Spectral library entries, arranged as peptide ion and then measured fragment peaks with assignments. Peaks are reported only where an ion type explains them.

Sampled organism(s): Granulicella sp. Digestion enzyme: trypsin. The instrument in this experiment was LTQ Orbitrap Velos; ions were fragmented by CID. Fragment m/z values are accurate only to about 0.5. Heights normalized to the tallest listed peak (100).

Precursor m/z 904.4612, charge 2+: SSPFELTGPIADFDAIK
530.33 4 b5-18
593.42 5 y5
643.40 9 b6-18
661.39 5 b6
708.43 11 y6
709.46 3 y6 13C
744.39 12 b7-18
762.51 8 b7
779.42 9 y7
780.47 3 y7 13C
801.43 11 b8-18
808.69 19 y15-18^2
817.63 100 y15^2
819.43 8 b8
989.54 46 y9
990.55 14 y9 13C
1046.56 76 y10
1047.56 27 y10 13C
1100.62 3 b11
1147.73 49 y11
1148.64 22 y11 13C
1215.55 3 b12
1260.77 17 y12
1261.79 7 y12 13C
1389.74 4 y13
1390.80 3 y13 13C
1661.80 4 b16
1662.83 4 b16 13C
Posterior probability: 99%

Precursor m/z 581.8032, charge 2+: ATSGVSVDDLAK
242.14 2 b3-18
299.17 3 b4-18
317.18 2 b4
331.22 3 y3
388.21 6 a5
398.25 18 b5-18
416.23 18 b5
417.32 1 b5 13C
423.93 2 y8^2
446.30 3 y4
485.31 4 b6-18
486.93 41 y10-18^2
495.88 23 y10^2
503.24 4 b6
546.47 6 y11^2
561.33 15 y5
562.33 3 y5 13C
572.92 30 precursor-18^2
602.46 2 b7
660.44 16 y6
661.46 4 y6 13C
717.38 2 b8
747.44 100 y7
748.44 26 y7 13C
846.51 9 y8
847.57 3 y8 13C
903.55 13 y9
904.60 3 y9 13C
945.40 1 b10
990.56 28 y10
991.65 10 y10 13C
Posterior probability: 99%

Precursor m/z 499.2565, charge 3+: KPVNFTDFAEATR
175.18 7 y1
274.09 8 y5^2
276.14 9 y2
347.31 63 y3
401.64 11 b7^2
458.25 11 y4-18
466.54 14 b8-18^2
475.40 36 b8^2
476.30 100 y4
477.34 19 y4 13C
510.67 13 b9^2
547.31 61 y5
548.39 8 y5 13C
566.58 28 b10-18^2
575.45 42 b10^2
611.04 20 b11^2
687.53 7 b6
694.50 13 y6
802.45 19 b7
809.49 9 y7
892.47 10 y8-18
949.60 11 b8
1002.64 6 b9-18
Posterior probability: 99%

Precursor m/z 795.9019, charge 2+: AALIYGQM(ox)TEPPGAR
341.21 5 a4
497.27 100 y5
498.27 16 y5 13C
626.42 8 y6
668.47 23 y12^2
700.34 5 b7-17
724.84 7 y13^2
727.38 7 y7
864.53 11 b8
965.56 5 b9
1002.56 7 y9
1059.46 35 y10
1060.48 5 y10 13C
1076.73 17 b10-18
1094.36 74 b10
1095.42 24 b10 13C
1191.52 5 b11
1204.63 4 y11-18
1222.67 24 y11
Posterior probability: 99%

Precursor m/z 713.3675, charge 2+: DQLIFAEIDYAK
244.03 15 b2
357.26 23 b3
470.30 32 b4
496.29 21 y4
738.41 14 y6
809.53 25 y7
956.51 100 y8
957.52 31 y8 13C
1069.62 23 y9
1182.69 13 y10
1279.57 12 b11
Posterior probability: 99%